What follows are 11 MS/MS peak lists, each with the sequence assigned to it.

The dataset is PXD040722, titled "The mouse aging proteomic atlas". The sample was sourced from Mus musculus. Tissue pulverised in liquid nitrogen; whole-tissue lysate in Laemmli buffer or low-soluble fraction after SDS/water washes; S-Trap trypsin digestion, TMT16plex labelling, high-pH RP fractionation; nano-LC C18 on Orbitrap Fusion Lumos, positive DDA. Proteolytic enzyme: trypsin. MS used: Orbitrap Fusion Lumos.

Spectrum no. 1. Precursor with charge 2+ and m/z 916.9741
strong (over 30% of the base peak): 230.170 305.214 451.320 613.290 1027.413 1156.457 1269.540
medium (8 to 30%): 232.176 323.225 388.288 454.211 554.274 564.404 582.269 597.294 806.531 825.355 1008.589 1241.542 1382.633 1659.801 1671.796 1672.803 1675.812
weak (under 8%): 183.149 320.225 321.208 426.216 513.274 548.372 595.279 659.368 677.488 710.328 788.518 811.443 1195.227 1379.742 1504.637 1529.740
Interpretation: [+304.2071]-C[+45.9877]QQDSDELLK[+304.2071] (90%)
Measured neutral mass: 1831.934 Da
Marked peaks:
305.214: intact tag
426.216: a1
451.320: y1
454.211: b1
554.274: a2
564.404: y2
582.269: b2
677.488: y3
710.328: b3
788.518: y4-H2O
806.531: y4
825.355: b4
1008.589: y6
1027.413: b6
1156.457: b7
1241.542: a8
1269.540: b8
1379.742: y9
1382.633: b9

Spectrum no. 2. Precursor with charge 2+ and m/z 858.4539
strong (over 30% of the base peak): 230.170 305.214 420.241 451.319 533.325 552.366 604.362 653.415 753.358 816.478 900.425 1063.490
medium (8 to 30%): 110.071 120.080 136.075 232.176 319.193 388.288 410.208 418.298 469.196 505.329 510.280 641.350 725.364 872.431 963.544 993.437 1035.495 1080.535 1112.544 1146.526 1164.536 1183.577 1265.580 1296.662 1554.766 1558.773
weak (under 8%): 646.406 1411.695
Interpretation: [+304.2071]-DLAC[+45.9877]FYTTK[+304.2071] (90%)
Measured neutral mass: 1714.893 Da
Marked peaks:
120.080: immonium F
136.075: immonium Y
305.214: intact tag
420.241: b1
451.319: y1
505.329: a2
533.325: b2
552.366: y2
604.362: b3
653.415: y3
725.364: a4
753.358: b4
816.478: y4
872.431: a5
900.425: b5
963.544: y5
1035.495: a6
1063.490: b6
1112.544: y6
1146.526: b7-H2O
1164.536: b7
1183.577: y7
1265.580: b8
1296.662: y8

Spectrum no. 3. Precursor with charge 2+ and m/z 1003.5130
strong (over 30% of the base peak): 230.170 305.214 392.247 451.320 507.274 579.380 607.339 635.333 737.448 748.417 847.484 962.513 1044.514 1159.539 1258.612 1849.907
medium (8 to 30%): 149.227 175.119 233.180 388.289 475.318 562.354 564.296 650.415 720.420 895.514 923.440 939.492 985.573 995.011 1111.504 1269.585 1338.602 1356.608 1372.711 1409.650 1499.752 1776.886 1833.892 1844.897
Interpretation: [+304.2071]-SDGALVDC[+45.9877]GTSAQK[+304.2071] (90%)
Measured neutral mass: 2005.011 Da
Marked peaks:
305.214: intact tag
392.247: b1
451.320: y1
507.274: b2
562.354: y2-NH3
564.296: b3
579.380: y2
607.339: a4
635.333: b4
650.415: y3
720.420: y4-NH3
737.448: y4
748.417: b5
847.484: b6
895.514: y6
962.513: b7
1044.514: y7
1111.504: b8
1159.539: y8
1258.612: y9
1269.585: b10
1338.602: b11-H2O
1356.608: b11
1499.752: y12

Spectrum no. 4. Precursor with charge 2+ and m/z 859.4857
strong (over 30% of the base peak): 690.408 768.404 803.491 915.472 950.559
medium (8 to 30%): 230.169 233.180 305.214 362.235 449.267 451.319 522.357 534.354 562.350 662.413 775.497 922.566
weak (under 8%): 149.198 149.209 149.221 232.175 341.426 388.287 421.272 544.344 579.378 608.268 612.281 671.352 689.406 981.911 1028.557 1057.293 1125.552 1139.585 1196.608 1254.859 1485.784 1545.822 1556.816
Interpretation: [+304.2071]-GSLQLFPC[+45.9877]AK[+304.2071] (90%)
Measured neutral mass: 1716.957 Da
Marked peaks:
305.214: intact tag
362.235: b1
421.272: a2
449.267: b2
451.319: y1
522.357: y2
534.354: a3
544.344: b3-H2O
562.350: b3
662.413: a4
671.352: y3
690.408: b4
768.404: y4
775.497: a5
803.491: b5
915.472: y5
922.566: a6
950.559: b6
1028.557: y6
1139.585: y7-NH3
1196.608: b8

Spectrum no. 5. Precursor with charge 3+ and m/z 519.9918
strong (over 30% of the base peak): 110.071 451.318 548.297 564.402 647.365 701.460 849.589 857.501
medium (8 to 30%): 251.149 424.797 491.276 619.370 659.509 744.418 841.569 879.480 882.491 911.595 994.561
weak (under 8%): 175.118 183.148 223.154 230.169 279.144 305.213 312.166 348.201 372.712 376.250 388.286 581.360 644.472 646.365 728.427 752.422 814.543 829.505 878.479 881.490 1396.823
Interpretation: [+304.2071]-ADGVPIHLK[+304.2071] (99%)
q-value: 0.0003
Measured neutral mass: 1556.954 Da
Marked peaks:
110.071: immonium H
223.154: int. IH-CO
251.149: int. IH
305.213: intact tag
348.201: int. PIH
376.250: b1
451.318: y1
491.276: b2
548.297: b3
564.402: y2
619.370: a4
647.365: b4
701.460: y3
744.418: b5
814.543: y4
829.505: a6
857.501: b6
911.595: y5
994.561: b7

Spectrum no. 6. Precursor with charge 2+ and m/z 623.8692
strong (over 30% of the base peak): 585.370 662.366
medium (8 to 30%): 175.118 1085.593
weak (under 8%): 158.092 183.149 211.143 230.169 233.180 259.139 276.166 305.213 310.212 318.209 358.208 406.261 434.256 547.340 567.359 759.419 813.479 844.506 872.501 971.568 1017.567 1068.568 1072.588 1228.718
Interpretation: [+304.2071]-EIDPIVTR (99%)
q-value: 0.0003
Measured neutral mass: 1245.724 Da
Marked peaks:
158.092: y1-NH3
175.118: y1
183.149: int. PI-CO
211.143: int. PI
259.139: y2-NH3
276.166: y2
305.213: intact tag
310.212: int. PIV
358.208: y3-NH3
406.261: a1
434.256: b1
547.340: b2
567.359: y5-H2O
585.370: y5
662.366: b3
759.419: b4
813.479: y7
844.506: a5
872.501: b5
971.568: b6

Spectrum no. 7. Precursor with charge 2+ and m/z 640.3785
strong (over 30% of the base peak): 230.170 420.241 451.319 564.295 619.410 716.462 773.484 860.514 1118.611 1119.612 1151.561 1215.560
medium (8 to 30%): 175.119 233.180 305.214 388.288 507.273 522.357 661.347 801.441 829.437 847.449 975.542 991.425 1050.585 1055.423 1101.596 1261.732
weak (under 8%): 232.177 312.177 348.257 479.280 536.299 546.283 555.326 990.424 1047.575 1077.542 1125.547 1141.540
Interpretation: [+304.2071]-DSGPPAK[+304.2071] (99%)
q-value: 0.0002
Measured neutral mass: 1278.742 Da
Marked peaks:
305.214: intact tag
420.241: b1
451.319: y1
479.280: a2
507.273: b2
522.357: y2
536.299: a3
546.283: b3-H2O
564.295: b3
619.410: y3
661.347: b4
716.462: y4
773.484: y5
801.441: a6
829.437: b6
860.514: y6

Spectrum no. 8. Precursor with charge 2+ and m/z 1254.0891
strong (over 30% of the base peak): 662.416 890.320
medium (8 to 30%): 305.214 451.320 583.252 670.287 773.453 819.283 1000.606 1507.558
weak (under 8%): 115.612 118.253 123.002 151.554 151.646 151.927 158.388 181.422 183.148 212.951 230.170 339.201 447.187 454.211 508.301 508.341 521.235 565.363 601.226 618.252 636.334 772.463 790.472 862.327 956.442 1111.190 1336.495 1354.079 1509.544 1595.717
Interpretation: [+304.2071]-C[+45.9877]ESC[+45.9877]APGYEGNPIQPGGK[+304.2071] (90%)
Measured neutral mass: 2506.164 Da
Marked peaks:
305.214: intact tag
339.201: int. PIQ
447.187: int. PGYE
451.320: y1
454.211: b1
508.341: y2
565.363: y3
583.252: b2
618.252: int. PGYEGN
662.416: y4
670.287: b3
773.453: y5-NH3
790.472: y5
819.283: b4
862.327: a5
890.320: b5
1000.606: y7
1336.495: b9
1507.558: b11

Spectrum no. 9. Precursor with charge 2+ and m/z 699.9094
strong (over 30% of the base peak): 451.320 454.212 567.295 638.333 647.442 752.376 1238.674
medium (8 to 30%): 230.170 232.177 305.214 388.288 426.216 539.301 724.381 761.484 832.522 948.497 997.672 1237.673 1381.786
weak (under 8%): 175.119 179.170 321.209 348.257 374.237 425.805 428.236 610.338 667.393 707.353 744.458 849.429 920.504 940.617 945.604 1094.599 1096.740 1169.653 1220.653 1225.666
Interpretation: [+304.2071]-C[+45.9877]IANPVK[+304.2071] (90%)
Measured neutral mass: 1397.804 Da
Marked peaks:
305.214: intact tag
426.216: a1
451.320: y1
454.212: b1
539.301: a2
567.295: b2
610.338: a3
638.333: b3
647.442: y3
724.381: a4
744.458: y4-NH3
752.376: b4
761.484: y4
832.522: y5
849.429: b5
920.504: a6
945.604: y6
948.497: b6

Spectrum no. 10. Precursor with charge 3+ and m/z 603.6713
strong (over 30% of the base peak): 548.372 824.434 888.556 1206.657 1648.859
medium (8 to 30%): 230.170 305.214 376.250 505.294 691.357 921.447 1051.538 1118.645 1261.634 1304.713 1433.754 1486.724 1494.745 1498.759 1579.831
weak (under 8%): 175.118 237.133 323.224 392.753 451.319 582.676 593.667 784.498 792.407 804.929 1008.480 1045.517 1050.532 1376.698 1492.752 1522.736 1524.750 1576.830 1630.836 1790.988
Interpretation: [+304.2071]-AEGETESPRPK[+304.2071] (99%)
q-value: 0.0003
Measured neutral mass: 1807.992 Da
Marked peaks:
305.214: intact tag
376.250: b1
392.753: y4-NH3^2
451.319: y1
505.294: b2
548.372: y2
691.357: b4
784.498: y4-NH3
792.407: b5
888.556: y5
921.447: b6
1008.480: b7
1118.645: y7
1261.634: b9
1304.713: y9
1433.754: y10

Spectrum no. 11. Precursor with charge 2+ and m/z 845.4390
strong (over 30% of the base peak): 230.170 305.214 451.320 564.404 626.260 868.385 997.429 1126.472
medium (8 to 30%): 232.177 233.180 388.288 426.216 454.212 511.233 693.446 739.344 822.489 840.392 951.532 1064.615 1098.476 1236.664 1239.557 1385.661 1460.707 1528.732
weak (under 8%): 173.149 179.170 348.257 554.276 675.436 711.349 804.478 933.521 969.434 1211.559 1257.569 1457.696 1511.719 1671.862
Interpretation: [+304.2071]-C[+45.9877]GDLEEELK[+304.2071] (90%)
Measured neutral mass: 1688.863 Da
Marked peaks:
305.214: intact tag
426.216: a1
451.320: y1
454.212: b1
511.233: b2
564.404: y2
626.260: b3
675.436: y3-H2O
693.446: y3
711.349: a4
739.344: b4
804.478: y4-H2O
822.489: y4
840.392: a5
868.385: b5
933.521: y5-H2O
951.532: y5
969.434: a6
997.429: b6
1064.615: y6
1098.476: a7
1126.472: b7
1211.559: a8
1236.664: y8
1239.557: b8